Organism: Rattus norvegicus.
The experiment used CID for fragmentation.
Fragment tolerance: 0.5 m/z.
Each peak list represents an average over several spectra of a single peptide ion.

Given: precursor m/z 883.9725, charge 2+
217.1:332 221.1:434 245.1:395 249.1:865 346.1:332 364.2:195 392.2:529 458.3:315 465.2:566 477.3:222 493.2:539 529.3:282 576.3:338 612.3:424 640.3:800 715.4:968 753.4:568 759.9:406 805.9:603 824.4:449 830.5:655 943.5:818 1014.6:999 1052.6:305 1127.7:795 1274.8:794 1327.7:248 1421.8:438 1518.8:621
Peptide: Q(-17.03)HPFFLALDWAGLLR
Probability correct: 0.99
Mods: cyclisation to pyroglutamate on Q1; Elemental formula: C87H123N21O19; Theoretical neutral mass: 1765.9304 Da; Backbone bonds with an ion: 10 of 14; Stretches of unproven order: Q1-H2, G12-R15
Marked peaks: 1014.6 -> y9 | 715.4 -> y6 | 249.1 -> b2 | 943.5 -> y8 | 640.3 -> b5 | 1127.7 -> y10 | 1274.8 -> y11 | 830.5 -> y7 | 1518.8 -> y13 | 753.4 -> b6 | 465.2 -> a4 | 493.2 -> b4 | 824.4 -> b7 | 1421.8 -> y12 | 221.1 -> a2 | 612.3 -> a5 | 759.9 -> y13^2 | 346.1 -> b3 | 458.3 -> y4 | 1052.6 -> b9 | 529.3 -> y5